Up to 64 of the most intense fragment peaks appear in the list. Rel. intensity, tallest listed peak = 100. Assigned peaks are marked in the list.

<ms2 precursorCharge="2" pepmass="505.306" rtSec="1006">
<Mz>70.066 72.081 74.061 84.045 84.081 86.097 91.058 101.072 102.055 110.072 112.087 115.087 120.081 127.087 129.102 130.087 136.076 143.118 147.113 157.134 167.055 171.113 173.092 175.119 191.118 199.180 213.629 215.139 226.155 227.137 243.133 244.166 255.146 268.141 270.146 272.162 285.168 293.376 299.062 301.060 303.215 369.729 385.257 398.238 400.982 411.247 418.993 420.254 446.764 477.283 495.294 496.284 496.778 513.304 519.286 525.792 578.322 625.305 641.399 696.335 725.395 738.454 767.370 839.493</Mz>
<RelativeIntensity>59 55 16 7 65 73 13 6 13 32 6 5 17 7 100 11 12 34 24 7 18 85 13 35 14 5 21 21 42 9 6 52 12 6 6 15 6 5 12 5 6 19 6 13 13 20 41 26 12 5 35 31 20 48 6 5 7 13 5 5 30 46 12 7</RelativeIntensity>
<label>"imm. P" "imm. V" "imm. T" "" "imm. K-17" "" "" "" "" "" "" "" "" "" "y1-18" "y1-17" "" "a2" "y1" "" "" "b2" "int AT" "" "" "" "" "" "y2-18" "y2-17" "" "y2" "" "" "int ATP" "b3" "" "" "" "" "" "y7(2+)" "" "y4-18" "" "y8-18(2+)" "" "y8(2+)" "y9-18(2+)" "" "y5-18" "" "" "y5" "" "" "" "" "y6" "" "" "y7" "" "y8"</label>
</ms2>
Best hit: VATPKPATPK 99%
Chemical formula: C46H80N12O13; Intensity explained: 59%; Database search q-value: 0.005; Protein match: FHA domain-containing protein (DPMN_065973, A0A9D3YWY0); Taxon: Dreissena polymorpha; Precursor neutral mass: 1008.597 Da; Order taken from the database: V1-A2, P6-T8

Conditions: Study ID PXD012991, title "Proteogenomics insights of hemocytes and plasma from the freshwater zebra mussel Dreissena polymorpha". The sample under study is from Dreissena polymorpha. Digestion: trypsin. The measurements were made on Q Exactive.